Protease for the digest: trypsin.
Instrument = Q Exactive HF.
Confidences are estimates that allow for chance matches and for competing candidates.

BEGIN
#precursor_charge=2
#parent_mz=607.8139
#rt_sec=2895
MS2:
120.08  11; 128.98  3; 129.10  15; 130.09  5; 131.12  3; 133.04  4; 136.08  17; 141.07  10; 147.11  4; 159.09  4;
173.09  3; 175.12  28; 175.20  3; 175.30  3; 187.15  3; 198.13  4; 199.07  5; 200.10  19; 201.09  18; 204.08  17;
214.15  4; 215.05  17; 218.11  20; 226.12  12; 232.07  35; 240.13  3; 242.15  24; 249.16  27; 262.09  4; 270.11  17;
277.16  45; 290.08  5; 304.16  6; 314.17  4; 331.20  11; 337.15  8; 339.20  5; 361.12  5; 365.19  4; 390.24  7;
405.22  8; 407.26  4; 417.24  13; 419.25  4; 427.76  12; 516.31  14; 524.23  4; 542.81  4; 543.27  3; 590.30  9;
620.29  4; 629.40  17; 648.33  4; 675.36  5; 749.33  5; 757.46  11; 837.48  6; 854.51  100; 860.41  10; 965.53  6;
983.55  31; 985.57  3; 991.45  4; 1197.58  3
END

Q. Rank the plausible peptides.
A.
  AC[+57.0215]EPQLVLER (confidence 0.99)

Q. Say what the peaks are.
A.
133.04	Imm-C(cam)
175.12	y1
204.08	a2
214.15	internal QL-CO
226.12	internal PQ
232.07	b2
242.15	internal QL
262.09	internal C[+57.0215]E-CO
290.08	internal C[+57.0215]E
304.16	y2
339.20	internal PQL
361.12	b3
417.24	y3
419.25	y7-NH3++
427.76	y7++
516.31	y4
629.40	y5
757.46	y6
837.48	y7-NH3
854.51	y7
983.55	y8

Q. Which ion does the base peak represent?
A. The ion y7 accounts for m/z 854.51: the last 7 residues (PQLVLER), charge 1+.

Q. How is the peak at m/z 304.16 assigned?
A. The identity of the m/z 304.16 peak is y2: the last 2 residues (ER), charge 1+.

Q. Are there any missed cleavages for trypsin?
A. Missed cleavages: none.